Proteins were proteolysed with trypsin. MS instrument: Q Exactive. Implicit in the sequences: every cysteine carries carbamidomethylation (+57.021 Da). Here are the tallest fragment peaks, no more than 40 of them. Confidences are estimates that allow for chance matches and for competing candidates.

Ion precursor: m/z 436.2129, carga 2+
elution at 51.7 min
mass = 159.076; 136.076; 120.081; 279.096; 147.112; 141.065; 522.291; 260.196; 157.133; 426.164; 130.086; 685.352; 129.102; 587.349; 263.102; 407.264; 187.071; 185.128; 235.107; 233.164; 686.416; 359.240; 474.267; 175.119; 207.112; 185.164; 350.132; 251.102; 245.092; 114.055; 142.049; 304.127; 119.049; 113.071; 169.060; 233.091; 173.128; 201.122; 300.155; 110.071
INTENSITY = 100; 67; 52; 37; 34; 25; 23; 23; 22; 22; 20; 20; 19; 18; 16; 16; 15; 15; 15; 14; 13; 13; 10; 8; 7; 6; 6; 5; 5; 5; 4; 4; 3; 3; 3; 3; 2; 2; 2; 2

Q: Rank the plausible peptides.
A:
1) DAYDFIK: 99%

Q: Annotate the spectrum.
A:
mz,ion
120.081,Imm-F
129.102,y1-H2O
130.086,y1-NH3
136.076,Imm-Y
147.112,y1
159.076,a2
169.060,b2-H2O
187.071,b2
207.112,AY-CO internal
235.107,AY internal
251.102,YD-CO internal
260.196,y2
263.102,DF internal
279.096,YD internal
350.132,b3
407.264,y3
426.164,YDF internal
522.291,y4
685.352,y5
Probable second peptide in the scan: ALVLDAIR, charge 2, m/z 435.77; its peaks: y1 175.119, b2 185.128, y3 359.240, y4 474.267, y5 587.349, y6 686.416